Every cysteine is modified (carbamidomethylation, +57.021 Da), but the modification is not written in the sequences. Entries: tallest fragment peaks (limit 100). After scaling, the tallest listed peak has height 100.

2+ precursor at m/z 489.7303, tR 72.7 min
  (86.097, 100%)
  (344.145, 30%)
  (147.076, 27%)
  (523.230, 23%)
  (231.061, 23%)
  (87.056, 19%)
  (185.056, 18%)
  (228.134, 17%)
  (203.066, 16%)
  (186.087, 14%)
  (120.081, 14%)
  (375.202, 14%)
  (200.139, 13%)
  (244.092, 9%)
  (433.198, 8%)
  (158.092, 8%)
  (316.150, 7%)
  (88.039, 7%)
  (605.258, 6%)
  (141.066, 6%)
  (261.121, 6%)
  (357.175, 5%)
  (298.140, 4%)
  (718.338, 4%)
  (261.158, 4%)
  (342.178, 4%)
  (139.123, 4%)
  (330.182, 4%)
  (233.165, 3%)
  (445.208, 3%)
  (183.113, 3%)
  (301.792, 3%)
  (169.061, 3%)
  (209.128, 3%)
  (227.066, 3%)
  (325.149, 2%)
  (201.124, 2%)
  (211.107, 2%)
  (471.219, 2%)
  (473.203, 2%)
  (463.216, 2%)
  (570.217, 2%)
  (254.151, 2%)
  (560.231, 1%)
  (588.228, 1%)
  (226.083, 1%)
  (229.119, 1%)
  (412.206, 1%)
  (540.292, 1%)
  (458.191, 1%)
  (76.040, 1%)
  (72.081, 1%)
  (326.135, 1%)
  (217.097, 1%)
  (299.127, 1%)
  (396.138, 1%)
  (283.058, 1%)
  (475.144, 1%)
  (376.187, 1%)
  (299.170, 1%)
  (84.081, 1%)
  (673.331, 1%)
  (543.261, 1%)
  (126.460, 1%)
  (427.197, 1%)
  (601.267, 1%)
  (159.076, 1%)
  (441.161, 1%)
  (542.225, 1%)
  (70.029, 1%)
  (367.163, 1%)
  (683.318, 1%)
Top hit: DDLFNINAG
Probability: 99%
PTMs: none
Monoisotopic mass: 977.4454 Da
Intensity explained: 75%
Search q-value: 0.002
Protein match: Malate dehydrogenase (SMACR_07106, A0A8S8ZPP0)
Protein positions: 89-97
Protein's organism: Sordaria macrospora
Neutral mass: 977.446 Da
Termini: one end was not made by the enzyme
Fragment annotation: [(76.040, "y1"), (86.097, "imm. L/I"), (87.056, "imm. N"), (88.039, "a1"), (120.081, "imm. F"), (147.076, "y2"), (158.092, "int. NA-CO"), (186.087, "int. NA"), (200.139, "int. NI-CO"), (201.124, "int. DL-CO"), (203.066, "a2"), (228.134, "int. NI"), (229.119, "int. DL"), (231.061, "b2"), (233.165, "int. LF-CO"), (244.092, "y3-NH3"), (261.121, "y3"), (261.158, "int. LF"), (299.170, "int. INA"), (316.150, "a3"), (326.135, "b3-H2O"), (342.178, "int. NIN"), (344.145, "b3"), (357.175, "y4-NH3"), (375.202, "int. LFN"), (376.187, "int. DLF"), (471.219, "y5-NH3"), (473.203, "b4-H2O"), (588.228, "b5-NH3"), (605.258, "b5"), (718.338, "b6")]

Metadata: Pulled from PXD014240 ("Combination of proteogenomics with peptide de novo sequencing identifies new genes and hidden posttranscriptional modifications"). In terms of species, the sample is from Sordaria macrospora. Sample details: strain: R19027 (wild type); genotype: wild type; genome: PRJNA391581; material: mycelium; time: 7 days; medium: BMM liquid medium; method: trypsin digestion, pH 8. Protease used: trypsin.